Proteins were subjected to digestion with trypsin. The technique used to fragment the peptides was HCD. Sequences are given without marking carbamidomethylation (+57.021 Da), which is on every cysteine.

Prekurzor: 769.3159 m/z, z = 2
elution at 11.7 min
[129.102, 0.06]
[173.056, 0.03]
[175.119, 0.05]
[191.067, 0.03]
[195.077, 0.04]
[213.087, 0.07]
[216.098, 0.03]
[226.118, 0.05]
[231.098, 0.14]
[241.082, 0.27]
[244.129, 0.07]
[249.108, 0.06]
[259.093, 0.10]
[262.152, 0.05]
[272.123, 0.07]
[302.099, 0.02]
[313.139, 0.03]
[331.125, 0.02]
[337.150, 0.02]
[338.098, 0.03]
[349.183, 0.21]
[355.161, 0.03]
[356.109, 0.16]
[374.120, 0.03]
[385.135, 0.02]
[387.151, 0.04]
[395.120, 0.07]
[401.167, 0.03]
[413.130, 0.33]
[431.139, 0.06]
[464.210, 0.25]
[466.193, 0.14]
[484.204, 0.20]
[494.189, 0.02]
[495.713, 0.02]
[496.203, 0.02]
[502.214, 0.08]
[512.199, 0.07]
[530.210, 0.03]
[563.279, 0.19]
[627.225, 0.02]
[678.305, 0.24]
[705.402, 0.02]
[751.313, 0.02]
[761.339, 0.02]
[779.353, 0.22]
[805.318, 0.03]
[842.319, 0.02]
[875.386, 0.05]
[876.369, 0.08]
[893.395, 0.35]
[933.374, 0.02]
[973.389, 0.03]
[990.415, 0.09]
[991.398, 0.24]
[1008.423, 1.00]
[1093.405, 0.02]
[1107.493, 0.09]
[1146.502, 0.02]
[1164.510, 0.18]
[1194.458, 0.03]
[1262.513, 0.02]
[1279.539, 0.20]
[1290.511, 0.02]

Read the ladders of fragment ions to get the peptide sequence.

The precursor sits at m/z 769.3159 with charge 2+, so the neutral mass is 1536.617 Da.

The y-ion series, read from the C-terminus, with a start of 19.018 (water plus a proton):
y1 175.119: +156.101 = R
y2 262.152: +87.033 = S
y3 349.183: +87.031 = S
y4 464.210: +115.027 = D
y5 563.279: +99.069 = V
y6 678.305: +115.026 = D
y7 779.353: +101.048 = T
y8 893.395: +114.042 = N
y9 1008.423: +115.028 = D
y10 1107.493: +99.070 = V
y11 1164.510: +57.017 = G
y12 1279.539: +115.029 = D
Subtract the last y ion from the whole peptide (MH+): 258.09 = possibly E + E

Reading from the N-terminal end, the b series starts at a proton (1.007):
b2 259.093: +258.086 = possibly E + E
b3 374.120: +115.027 = D
b4 431.139: +57.019 = G
b5 530.210: +99.071 = V

That gives {258.086}DGVDNTDVDSSR; these steps do not settle the rest.

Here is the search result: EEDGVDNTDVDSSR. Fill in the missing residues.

258.086 = EE (calculated 258.085)
The peptide's calculated mass is 1536.618 Da.

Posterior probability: 99%
Assigned peaks: 175.119 y1, 262.152 y2, 349.183 y3, 464.210 y4, 563.279 y5, 678.305 y6, 779.353 y7, 893.395 y8, 1008.423 y9, 1107.493 y10, 1164.510 y11, 1279.539 y12, 259.093 b2, 374.120 b3, 431.139 b4, 530.210 b5, 761.339 y7-H2O, 875.386 y8-H2O, 876.369 y8-NH3, 990.415 y9-H2O, 991.398 y9-NH3, 495.713 y9-H2O^2+, 496.203 y9-NH3^2+, 1146.502 y11-H2O, 1262.513 y12-NH3, 241.082 b2-H2O, 356.109 b3-H2O, 413.130 b4-H2O, 512.199 b5-H2O, 627.225 b6-H2O, 842.319 b8-H2O, 231.098 a2, 502.214 a5, 173.056 internal DG, 216.098 internal NT, 272.123 internal DGV, 302.099 internal EDG, 331.125 internal DNT, 387.151 internal DGVD, 401.167 internal EDGV